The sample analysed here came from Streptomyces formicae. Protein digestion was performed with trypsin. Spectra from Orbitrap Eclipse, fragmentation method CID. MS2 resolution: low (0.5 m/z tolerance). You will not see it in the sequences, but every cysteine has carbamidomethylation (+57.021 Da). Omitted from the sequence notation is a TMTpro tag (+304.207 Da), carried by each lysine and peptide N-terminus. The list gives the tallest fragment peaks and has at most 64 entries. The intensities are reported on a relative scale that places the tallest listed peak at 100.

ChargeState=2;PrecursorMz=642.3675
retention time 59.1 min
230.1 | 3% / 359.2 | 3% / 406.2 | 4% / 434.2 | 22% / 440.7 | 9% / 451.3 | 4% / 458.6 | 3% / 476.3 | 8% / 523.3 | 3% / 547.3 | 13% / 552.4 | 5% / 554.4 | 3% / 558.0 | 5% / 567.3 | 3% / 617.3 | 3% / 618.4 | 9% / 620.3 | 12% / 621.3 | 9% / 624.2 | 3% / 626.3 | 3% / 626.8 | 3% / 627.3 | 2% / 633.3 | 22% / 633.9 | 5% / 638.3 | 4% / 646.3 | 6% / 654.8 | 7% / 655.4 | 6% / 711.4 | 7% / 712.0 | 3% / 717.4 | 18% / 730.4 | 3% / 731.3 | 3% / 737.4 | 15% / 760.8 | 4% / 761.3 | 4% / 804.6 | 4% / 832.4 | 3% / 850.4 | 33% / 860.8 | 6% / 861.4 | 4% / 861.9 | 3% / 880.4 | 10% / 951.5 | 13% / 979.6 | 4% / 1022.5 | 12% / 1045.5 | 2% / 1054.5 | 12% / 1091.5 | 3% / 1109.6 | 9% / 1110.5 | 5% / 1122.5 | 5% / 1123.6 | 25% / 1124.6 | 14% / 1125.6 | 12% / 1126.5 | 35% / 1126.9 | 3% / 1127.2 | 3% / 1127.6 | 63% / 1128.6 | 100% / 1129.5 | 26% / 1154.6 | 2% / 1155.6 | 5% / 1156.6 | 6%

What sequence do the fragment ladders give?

Taking the precursor at m/z 642.3675 with its charge of 2+, we get a neutral mass of 1282.720 Da.

Beginning at water plus a proton (19.018), read the y ions from the C-terminus:
y? 567.3: +548.3 = a gap, left open
y? 638.3: +71.0 = A
y? 737.4: +99.1 = V
y? 850.4: +113.0 = L/I
Intact peptide (MH+) less the final y ion: 433.3 = E with the terminal +304.21

The b ladder begins at 1.007 (a proton) and is read from the N-terminus:
b1 434.2: +433.2 = E with the terminal +304.21
b2 547.3: +113.1 = L/I
b3 646.3: +99.0 = V
b4 717.4: +71.1 = A
b5 880.4: +163.0 = Y
b6 951.5: +71.1 = A
b7 1022.5: +71.0 = A
b8 1109.6: +87.1 = S
From the last b ion to the whole peptide (MH+ - H2O): 156.1 = R

Matched peptide: EIVAYAASR. Calculated mass: 1282.721 Da. Telling L from I takes more than these masses.

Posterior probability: 99%
Ions assigned: a1 at 406.2; b1 at 434.2; b2 at 547.3; y5 at 567.3; a3 at 618.4; y6-H2O at 620.3; precursor-H2O++ at 633.3; y6 at 638.3; b3 at 646.3; b4 at 717.4; y7 at 737.4; y8-H2O at 832.4; y8 at 850.4; b5 at 880.4; b6 at 951.5; b7 at 1022.5; b8-H2O at 1091.5; b8 at 1109.6; b8 isotope at 1110.5